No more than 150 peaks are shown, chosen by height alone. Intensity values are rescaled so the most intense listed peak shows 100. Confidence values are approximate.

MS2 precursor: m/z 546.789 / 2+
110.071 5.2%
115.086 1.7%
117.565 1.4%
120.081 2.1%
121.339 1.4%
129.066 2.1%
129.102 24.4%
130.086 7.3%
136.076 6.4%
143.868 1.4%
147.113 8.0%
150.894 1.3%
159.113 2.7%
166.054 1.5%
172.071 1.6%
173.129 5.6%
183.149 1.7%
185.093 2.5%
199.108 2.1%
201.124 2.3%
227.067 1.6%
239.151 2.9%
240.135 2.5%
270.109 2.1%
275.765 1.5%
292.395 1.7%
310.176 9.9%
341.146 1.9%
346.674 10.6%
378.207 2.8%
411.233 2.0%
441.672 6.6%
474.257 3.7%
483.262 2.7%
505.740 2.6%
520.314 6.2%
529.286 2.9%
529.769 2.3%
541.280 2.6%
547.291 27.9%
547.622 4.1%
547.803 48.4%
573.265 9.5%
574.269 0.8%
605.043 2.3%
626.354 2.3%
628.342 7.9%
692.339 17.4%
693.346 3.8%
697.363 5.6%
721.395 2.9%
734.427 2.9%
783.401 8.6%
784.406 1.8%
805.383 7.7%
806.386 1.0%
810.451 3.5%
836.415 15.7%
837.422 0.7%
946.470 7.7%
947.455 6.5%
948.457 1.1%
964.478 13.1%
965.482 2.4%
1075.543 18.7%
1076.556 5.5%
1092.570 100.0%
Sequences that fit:
#1 KQDSNPLYK	confident, 99%
Modifications: none | Chemical formula: C48H77N13O16 | Share of listed intensity explained: 49% | Bonds covered: 6 of 8 | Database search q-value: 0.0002 | Taxon: Homo sapiens | Neutral mass: 1091.563 Da | Residues the ladder does not order: S4-N5, P6-L7
Identified fragments:
- 129.102: y(1)-H2O
- 130.086: y(1)-NH3
- 136.076: immonium Y
- 147.113: y(1)
- 239.151: b(2)-H2O
- 240.135: b(2)-NH3
- 310.176: y(2)
- 520.314: y(4)
- 573.265: b(5)
- 574.269: b(5) iso1
- 721.395: y(6)
- 783.401: b(7)
- 784.406: b(7) iso1
- 836.415: y(7)
- 837.422: y(7) iso1
- 946.470: b(8)
- 947.455: y(8)-NH3
- 948.457: y(8)-NH3 iso1
- 964.478: y(8)
- 965.482: y(8) iso1
- 1092.570: precursor

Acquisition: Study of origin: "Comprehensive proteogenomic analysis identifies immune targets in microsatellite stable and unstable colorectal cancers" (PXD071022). The sample originates from Homo sapiens. Recorded for this sample: material: primary tumor tissue (colon); clinical group: colorectal adenocarcinoma; extract: HLA class I peptides (W6/32 immunoprecipitation). The peptides were analyzed without enzymatic digestion. Measured on Orbitrap Ascend.